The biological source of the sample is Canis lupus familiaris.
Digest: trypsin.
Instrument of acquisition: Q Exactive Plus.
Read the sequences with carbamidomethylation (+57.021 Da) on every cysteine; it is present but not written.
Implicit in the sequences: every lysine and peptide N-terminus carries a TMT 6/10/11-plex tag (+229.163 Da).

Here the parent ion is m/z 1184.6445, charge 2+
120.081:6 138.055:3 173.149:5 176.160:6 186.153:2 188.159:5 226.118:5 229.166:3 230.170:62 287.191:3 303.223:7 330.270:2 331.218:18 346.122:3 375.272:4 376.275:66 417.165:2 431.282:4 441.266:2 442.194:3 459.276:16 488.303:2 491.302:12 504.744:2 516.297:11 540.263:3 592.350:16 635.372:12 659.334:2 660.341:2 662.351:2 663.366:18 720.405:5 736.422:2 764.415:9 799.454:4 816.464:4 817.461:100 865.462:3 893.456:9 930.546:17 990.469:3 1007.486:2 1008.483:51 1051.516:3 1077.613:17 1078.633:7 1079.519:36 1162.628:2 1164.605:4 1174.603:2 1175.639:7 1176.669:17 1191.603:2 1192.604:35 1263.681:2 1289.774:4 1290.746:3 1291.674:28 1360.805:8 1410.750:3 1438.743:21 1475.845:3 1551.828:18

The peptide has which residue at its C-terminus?
Lysine, symbol K.

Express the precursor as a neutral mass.
Subtract 1.00728 from the m/z and multiply the result by 2: 2367.274 Da.

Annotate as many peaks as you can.
376.275 y(1)+, 491.302 y(2)+, 592.350 y(3)+, 720.405 y(4)+, 817.461 y(5)+, 930.546 y(6)+, 1077.613 y(7)+, 1289.774 y(9)+, 1360.805 y(10)+, 331.218 b(1)+, 459.276 b(2)+, 516.297 b(3)+, 663.366 b(4)+, 764.415 b(5)+, 893.456 b(6)+, 1008.483 b(7)+, 1079.519 b(8)+, 1192.604 b(9)+, 1291.674 b(10)+, 1438.743 b(11)+, 1551.828 b(12)+, 799.454 y(5)-H2O+, 441.266 b(2)-H2O+, 990.469 b(7)-H2O+, 1174.603 b(9)-H2O+, 303.223 a(1)+, 431.282 a(2)+, 488.303 a(3)+, 635.372 a(4)+, 736.422 a(5)+, 865.462 a(6)+, 1164.605 a(9)+, 1263.681 a(10)+, 1410.750 a(11)+, 1175.639 precursor-H2O++, 226.118 PQ internal, 346.122 TED internal, 417.165 TEDA internal, 442.194 PQTD internal, 120.081 imm(F), 230.170 tag ion

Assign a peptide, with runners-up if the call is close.
TQGFTEDAIVFLPQTDK
Confidence: secure, 99%